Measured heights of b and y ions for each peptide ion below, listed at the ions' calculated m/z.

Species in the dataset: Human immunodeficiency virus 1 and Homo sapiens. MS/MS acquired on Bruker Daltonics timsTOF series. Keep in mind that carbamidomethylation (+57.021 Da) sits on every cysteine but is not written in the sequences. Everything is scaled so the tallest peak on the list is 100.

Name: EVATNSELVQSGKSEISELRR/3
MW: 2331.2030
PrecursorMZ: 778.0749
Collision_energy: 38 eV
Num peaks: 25
229.1183 30 b(2)
300.1554 51 b(3)
330.6930 27 y(5)^2
387.2350 50 y(6)^2
401.2031 27 b(4)
444.3041 23 y(3)
451.7563 39 y(7)^2
495.2724 46 y(8)^2
515.2460 24 b(5)
631.3466 36 y(11)^2
660.3787 57 y(5)
672.3437 61 b(13)^2
695.3759 65 y(12)^2
715.8597 28 b(14)^2
731.3206 48 b(7)
744.9101 34 y(13)^2
773.4628 28 y(6)
801.4521 26 y(14)^2
844.4047 32 b(8)
865.9734 40 y(15)^2
909.4894 38 y(16)^2
943.4731 28 b(9)
966.5109 57 y(17)^2
1017.0347 100 y(18)^2
1052.5532 36 y(19)^2

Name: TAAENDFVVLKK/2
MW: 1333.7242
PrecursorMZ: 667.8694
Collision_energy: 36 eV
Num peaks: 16
244.1292 26 b(3)
275.2078 38 y(2)
373.1718 20 b(4)
388.2918 75 y(3)
487.2147 51 b(5)
487.3603 44 y(4)
586.4286 23 y(5)
602.2416 41 b(6)
733.4971 23 y(6)
749.3101 26 b(7)
848.3785 27 b(8)
848.5240 100 y(7)
947.4469 21 b(9)
962.5670 59 y(8)
1091.6095 29 y(9)
1162.6466 24 y(10)

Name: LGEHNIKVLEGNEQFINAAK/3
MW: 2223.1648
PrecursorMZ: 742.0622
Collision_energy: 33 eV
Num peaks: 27
218.1499 45 y(2)
276.1323 41 b(5)^2
289.1870 25 y(3)
396.2242 61 y(7)^2
403.2299 50 y(4)
460.7455 54 y(8)^2
516.3140 93 y(5)
517.7669 32 y(9)^2
546.2776 44 y(10)^2
551.2573 37 b(5)
610.7990 39 y(11)^2
663.3824 100 y(6)
664.3413 32 b(6)
667.3409 42 y(12)^2
716.8752 40 y(13)^2
717.3728 33 b(13)^2
781.4021 46 b(14)^2
791.4410 45 y(7)
792.4363 20 b(7)
920.4836 24 y(8)
963.0156 24 y(17)^2
968.4998 44 b(17)^2
1027.5369 34 y(18)^2
1034.5265 25 y(9)
1091.5480 37 y(10)
1220.5906 20 y(11)
1333.6747 30 y(12)

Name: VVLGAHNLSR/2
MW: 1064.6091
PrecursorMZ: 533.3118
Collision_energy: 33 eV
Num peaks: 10
199.1441 25 b(2)
312.2282 15 b(3)
369.2496 10 b(4)
375.2350 15 y(3)
489.2780 12 y(4)
626.3369 34 y(5)
697.3740 21 y(6)
754.3954 79 y(7)
804.4727 18 b(8)
867.4796 100 y(8)

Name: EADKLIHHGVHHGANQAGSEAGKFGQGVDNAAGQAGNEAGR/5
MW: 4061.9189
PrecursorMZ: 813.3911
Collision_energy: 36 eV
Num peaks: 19
232.1404 47 y(2)
401.6938 57 y(8)^2
430.2045 94 y(9)^2
432.2201 36 y(4)
465.7230 89 y(10)^2
501.2618 100 b(9)^2
546.2631 28 y(5)
603.2845 25 y(6)
674.3217 28 y(7)
687.8549 36 b(12)^2
802.3802 40 y(8)
808.9056 54 b(15)^2
859.4017 59 y(9)
930.4388 34 y(10)
936.9642 38 b(18)^2
952.4539 27 y(20)^2
1045.0016 32 b(20)^2
1052.4938 43 y(22)^2
1230.5458 41 y(13)

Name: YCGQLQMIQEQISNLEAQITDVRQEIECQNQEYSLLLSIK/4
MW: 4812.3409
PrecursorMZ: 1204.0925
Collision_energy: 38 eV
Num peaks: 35
260.1969 42 y(2)
347.2289 100 y(3)
460.3130 86 y(4)
509.1813 45 b(4)
573.3970 60 y(5)
597.3425 33 y(10)^2
622.2654 44 b(5)
654.3639 39 y(11)^2
686.4811 58 y(6)
718.3932 51 y(12)^2
750.3239 33 b(6)
773.5131 34 y(7)
798.4085 89 y(13)^2
862.9298 47 y(14)^2
881.3644 42 b(7)
919.4719 33 y(15)^2
936.5764 41 y(8)
983.9932 41 y(16)^2
994.4485 43 b(8)
1065.6190 22 y(9)
1122.5071 17 b(9)
1126.0730 27 y(18)^2
1193.6776 27 y(10)
1233.1207 40 y(20)^2
1251.5497 52 b(10)
1283.6445 52 y(21)^2
1307.7206 32 y(11)
1340.1865 44 y(22)^2
1404.2158 33 y(23)^2
1439.7344 17 y(24)^2
1488.7131 24 b(25)^2
1504.2557 36 y(25)^2
1545.2551 27 b(26)^2
1609.7765 23 b(27)^2
1661.3352 35 y(28)^2

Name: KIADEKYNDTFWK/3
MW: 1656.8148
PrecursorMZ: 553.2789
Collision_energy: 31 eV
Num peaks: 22
313.2234 23 b(3)
333.1921 29 y(2)
343.1976 27 b(6)^2
428.2504 100 b(4)
480.2605 39 y(3)
539.2642 32 b(9)^2
551.2719 52 y(8)^2
557.2930 57 b(5)
581.3082 26 y(4)
589.7880 39 b(10)^2
615.7931 29 y(9)^2
663.3223 24 b(11)^2
673.3066 26 y(10)^2
685.3879 41 b(6)
696.3351 27 y(5)
708.8251 46 y(11)^2
756.3619 25 b(12)^2
765.3672 52 y(12)^2
810.3781 37 y(6)
973.4414 38 y(7)
1077.5211 26 b(9)
1101.5364 29 y(8)